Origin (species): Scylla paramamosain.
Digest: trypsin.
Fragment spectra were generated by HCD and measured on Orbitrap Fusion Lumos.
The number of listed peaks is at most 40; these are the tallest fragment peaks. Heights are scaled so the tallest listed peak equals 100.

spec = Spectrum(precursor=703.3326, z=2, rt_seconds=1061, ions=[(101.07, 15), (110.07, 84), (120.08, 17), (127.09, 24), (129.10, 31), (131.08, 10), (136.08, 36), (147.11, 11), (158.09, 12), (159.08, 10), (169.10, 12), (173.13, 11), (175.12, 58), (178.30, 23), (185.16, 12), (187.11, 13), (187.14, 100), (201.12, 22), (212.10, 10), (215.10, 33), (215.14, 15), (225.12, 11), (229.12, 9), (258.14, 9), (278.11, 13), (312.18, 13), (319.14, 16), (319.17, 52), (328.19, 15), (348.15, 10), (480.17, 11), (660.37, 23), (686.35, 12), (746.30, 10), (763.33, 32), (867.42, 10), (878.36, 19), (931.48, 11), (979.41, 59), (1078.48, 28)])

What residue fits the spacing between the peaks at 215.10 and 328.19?
The gap amounts to 113.09; the matching residue is leucine or isoleucine (L/I) at residue mass 113.08.

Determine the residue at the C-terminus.
The residue is arginine (R).

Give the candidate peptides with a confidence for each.
VDIVTDNTNDGSR (high)

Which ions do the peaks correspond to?
mz,ion
175.12,y1
319.17,y3
763.33,y7
878.36,y8
979.41,y9
1078.48,y10
215.10,b2
328.19,b3
158.09,y1-NH3
746.30,y7-NH3
187.11,a2